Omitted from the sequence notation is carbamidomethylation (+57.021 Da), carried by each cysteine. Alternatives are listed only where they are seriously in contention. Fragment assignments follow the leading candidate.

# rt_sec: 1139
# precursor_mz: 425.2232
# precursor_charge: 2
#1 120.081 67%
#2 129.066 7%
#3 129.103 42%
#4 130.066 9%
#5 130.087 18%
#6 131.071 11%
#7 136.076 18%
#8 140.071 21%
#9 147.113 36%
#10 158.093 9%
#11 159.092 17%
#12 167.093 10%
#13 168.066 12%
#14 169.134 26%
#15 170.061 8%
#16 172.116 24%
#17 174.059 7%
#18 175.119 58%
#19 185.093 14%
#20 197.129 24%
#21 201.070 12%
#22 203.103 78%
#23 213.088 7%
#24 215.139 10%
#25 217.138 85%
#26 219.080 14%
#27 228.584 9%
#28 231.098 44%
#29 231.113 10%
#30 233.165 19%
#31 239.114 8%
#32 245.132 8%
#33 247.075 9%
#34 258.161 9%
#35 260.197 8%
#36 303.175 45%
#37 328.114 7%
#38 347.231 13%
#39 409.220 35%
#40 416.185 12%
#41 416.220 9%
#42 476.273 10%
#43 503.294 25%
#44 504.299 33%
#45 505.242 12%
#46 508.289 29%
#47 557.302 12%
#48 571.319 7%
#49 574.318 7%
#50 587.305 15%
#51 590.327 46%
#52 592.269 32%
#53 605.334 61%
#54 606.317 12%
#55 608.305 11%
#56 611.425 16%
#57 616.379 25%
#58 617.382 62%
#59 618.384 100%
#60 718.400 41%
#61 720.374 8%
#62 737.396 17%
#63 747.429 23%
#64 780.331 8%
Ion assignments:
147.113 → y1 +K
260.197 → y2 +L
347.231 → y3 +S
476.273 → y4 +E
718.400 → y6 +IE
245.132 → b2 +MI
129.103 → y1-H2O
130.087 → y1-NH3
587.305 → y5-H2O
217.138 → a2
416.220 → parent-H2O++
Match: MIEESLK, high, 99%
Modified residues: none | Molecular formula: C36H64N8O13S | Calculated monoisotopic mass: 848.4314 Da | Explained intensity: 19% | Bond coverage: 6 of 6

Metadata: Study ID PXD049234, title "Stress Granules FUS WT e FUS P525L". Organism(s): Homo sapiens. Enzymatic digestion was performed using trypsin. For these measurements the instrument was Orbitrap Exploris 480 and fragmentation was done by HCD.